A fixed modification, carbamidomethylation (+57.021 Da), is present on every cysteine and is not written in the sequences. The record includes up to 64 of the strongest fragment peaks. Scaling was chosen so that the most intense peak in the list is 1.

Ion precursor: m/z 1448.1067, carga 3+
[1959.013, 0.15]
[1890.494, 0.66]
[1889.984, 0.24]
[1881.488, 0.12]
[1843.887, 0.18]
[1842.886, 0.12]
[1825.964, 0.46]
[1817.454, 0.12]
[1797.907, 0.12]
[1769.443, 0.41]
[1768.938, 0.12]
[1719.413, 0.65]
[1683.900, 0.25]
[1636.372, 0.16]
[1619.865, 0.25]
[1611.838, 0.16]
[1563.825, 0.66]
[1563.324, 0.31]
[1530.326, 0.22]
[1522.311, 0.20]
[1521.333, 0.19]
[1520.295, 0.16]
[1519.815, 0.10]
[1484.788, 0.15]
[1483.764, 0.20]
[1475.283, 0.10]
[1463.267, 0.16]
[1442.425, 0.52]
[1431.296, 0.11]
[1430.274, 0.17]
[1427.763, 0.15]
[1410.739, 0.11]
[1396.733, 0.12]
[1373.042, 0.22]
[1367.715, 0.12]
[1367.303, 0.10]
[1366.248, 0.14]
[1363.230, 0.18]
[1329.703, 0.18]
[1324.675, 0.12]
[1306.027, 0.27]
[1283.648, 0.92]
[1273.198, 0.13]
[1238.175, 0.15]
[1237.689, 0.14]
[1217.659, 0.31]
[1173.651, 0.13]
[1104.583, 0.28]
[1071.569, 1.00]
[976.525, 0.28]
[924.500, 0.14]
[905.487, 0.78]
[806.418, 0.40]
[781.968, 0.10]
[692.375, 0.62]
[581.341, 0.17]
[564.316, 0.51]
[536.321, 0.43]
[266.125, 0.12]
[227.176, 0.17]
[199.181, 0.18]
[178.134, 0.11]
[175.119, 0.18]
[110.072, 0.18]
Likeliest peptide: ILEAHQNVAQLSLAEAQLRFIQAWQSLPDFGISYVMVR
Estimated confidence: very high
Formula: C198H309N53O55S
Monoisotopic mass: 4341.2732 Da
Explained intensity: 83%
Protein: Fermitin family homolog 3 (FERMT3, Q86UX7)
Protein positions: 524-561
Neutral mass: 4341.298 Da
Order not shown by the fragments: A4-H5, A14-E15, A16-I21, P28-D29, G31-V37
Matched peaks:
1071.569,y9
1283.648,y11
905.487,b8
1563.825,y27++ 13C
1890.494,y33++ 13C
1719.413,y30++
692.375,b6
1442.425,precursor-NH3+++
564.316,b5
1825.964,y32++
536.321,a5
1769.443,y31++ 13C
806.418,b7
1217.659,b11
1563.324,y27++
976.525,b9
1104.583,b10
1619.865,y28++
1683.900,y29++
1889.984,y33++
1530.326,b27++
1483.764,y13
1521.333,b27-H2O++
110.072,H immonium
1329.703,y35+++
1363.230,y23++
175.119,y1
199.181,a2
227.176,b2
1430.274,b25++
1611.838,y14
1636.372,b29++
1463.267,y25++
924.500,y8
1366.248,b24++
1237.689,b22++
1173.651,b21++
1273.198,b23++
1881.488,y33-NH3++
1797.907,y15
1768.938,y31++
1396.733,y12
266.125,int. HQ
1817.454,y32-NH3++
1519.815,y26++

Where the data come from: Taxon: Homo sapiens. enzyme=trypsin. Precursor fragmentation: HCD.